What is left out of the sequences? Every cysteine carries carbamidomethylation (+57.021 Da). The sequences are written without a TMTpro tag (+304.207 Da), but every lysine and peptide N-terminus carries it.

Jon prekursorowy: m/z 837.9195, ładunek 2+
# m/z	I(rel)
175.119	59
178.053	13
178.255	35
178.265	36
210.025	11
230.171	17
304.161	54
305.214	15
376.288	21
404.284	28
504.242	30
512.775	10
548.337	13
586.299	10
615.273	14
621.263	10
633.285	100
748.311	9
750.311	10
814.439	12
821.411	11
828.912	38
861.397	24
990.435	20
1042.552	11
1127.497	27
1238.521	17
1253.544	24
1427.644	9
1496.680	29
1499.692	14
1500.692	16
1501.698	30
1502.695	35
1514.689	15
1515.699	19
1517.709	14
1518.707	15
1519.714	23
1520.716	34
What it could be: unidentified
Observed mass: 1673.824 Da

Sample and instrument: Taxonomy: Mus musculus. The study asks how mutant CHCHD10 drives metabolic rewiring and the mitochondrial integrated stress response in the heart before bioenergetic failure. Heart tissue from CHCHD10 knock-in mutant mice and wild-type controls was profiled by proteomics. Recorded for this sample: material: heart. The peptides come from proteins digested with trypsin. Peptides were fragmented with HCD and the spectra were recorded on Orbitrap Fusion Lumos.